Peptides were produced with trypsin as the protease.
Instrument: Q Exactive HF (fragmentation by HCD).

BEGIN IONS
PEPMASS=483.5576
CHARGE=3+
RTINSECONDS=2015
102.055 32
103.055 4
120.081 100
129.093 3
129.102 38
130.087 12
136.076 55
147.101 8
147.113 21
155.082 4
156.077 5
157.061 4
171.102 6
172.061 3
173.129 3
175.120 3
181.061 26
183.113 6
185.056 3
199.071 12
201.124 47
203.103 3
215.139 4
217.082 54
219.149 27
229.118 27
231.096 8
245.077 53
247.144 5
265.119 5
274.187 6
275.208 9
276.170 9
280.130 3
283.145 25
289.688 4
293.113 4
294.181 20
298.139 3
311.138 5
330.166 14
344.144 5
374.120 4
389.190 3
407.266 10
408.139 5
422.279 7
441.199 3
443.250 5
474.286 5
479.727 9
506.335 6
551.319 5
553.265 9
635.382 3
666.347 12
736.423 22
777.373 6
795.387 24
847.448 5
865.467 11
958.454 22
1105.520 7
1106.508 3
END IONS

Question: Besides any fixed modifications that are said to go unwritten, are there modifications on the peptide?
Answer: None to report.

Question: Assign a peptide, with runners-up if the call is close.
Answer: DEVFYEDEFKK
Assignment confidence: 99%

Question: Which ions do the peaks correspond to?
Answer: 120.081 -> imm F, 136.076 -> imm Y, 217.082 -> a2, 245.077 -> b2, 201.124 -> int EV-28, 129.102 -> y1-18, 102.055 -> imm E, 219.149 -> int VF-28, 229.118 -> int EV, 283.145 -> int FY-28, 795.387 -> y6, 958.454 -> y7, 147.113 -> y1, 130.087 -> y1-17, 666.347 -> y5, 275.208 -> y2, 276.170 -> int FK, 479.727 -> y7^2, 553.265 -> y8^2, 1105.520 -> y8, 422.279 -> y3, 777.373 -> y6-18, 551.319 -> y4, 247.144 -> int VF, 344.144 -> b3, 311.138 -> int FY, 265.119 -> int YE-28, 408.139 -> int YED, 374.120 -> int EDE, 293.113 -> int YE, 389.190 -> y6-18^2

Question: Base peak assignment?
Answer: The peak at m/z 120.081 is assigned to imm F, which represents the immonium ion of phenylalanine.